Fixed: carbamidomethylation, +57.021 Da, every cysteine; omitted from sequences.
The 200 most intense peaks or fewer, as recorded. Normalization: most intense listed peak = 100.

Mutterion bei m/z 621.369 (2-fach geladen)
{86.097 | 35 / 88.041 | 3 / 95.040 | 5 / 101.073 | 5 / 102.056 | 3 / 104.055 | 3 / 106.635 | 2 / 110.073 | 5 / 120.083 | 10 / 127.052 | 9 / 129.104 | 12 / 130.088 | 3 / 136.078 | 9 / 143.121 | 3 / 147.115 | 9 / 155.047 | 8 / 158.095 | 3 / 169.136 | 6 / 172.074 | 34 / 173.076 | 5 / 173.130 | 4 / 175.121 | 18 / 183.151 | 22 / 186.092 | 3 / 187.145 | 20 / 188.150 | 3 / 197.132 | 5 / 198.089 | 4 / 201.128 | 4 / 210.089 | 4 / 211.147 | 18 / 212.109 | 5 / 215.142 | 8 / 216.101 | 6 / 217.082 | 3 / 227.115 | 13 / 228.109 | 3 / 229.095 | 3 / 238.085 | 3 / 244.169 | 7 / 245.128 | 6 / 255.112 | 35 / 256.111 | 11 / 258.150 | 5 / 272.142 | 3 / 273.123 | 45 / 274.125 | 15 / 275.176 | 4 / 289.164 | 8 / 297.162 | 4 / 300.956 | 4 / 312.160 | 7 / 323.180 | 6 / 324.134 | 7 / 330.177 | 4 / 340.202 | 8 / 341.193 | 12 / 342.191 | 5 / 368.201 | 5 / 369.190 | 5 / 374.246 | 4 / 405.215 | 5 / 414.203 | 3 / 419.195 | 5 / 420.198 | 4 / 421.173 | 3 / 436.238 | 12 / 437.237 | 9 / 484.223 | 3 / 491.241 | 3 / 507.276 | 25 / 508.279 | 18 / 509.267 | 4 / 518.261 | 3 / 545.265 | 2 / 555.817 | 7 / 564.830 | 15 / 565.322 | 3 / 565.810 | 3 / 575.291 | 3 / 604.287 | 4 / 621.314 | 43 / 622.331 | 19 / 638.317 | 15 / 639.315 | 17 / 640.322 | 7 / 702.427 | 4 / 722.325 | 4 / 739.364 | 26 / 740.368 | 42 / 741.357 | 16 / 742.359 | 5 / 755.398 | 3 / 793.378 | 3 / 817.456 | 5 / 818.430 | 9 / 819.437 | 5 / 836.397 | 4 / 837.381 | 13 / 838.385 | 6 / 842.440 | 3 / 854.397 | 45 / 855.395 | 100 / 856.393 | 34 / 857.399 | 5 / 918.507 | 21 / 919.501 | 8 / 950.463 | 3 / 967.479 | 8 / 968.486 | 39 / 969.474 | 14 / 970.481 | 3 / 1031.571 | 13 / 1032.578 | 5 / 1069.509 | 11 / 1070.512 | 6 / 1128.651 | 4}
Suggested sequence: LPLTDSQIVQK [very likely, 95%]
Mods: none
Monoisotopic mass: 1240.7027 Da
Intensity explained: 15%
From protein: Apoptotic chromatin condensation inducer in the nucleus (ACIN1, Q9UKV3)
Neutral mass: 1240.723 Da
Order taken from the database: S6-Q7
Identified fragments: 86.10 is L/I immonium, 88.04 is D immonium, 101.07 is Q immonium, 129.10 is y1-H2O+, 130.09 is y1-NH3+, 147.12 is y1+, 183.15 is a2+, 211.15 is b2+, 258.15 is y2-NH3+, 275.18 is y2+, 374.25 is y3+, 555.82 is y10-H2O++, 564.83 is y10++, 702.43 is y6+, 755.40 is b7+, 817.46 is y7+, 918.51 is y8+, 1128.65 is y10+

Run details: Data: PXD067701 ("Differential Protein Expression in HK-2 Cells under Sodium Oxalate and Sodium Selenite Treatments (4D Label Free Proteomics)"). The sample was prepared from Homo sapiens. Conditions of this sample: strain: HK-2; material: cells; treatment: sodium oxalate. Digestion: trypsin. Instrument: Q Exactive, HCD.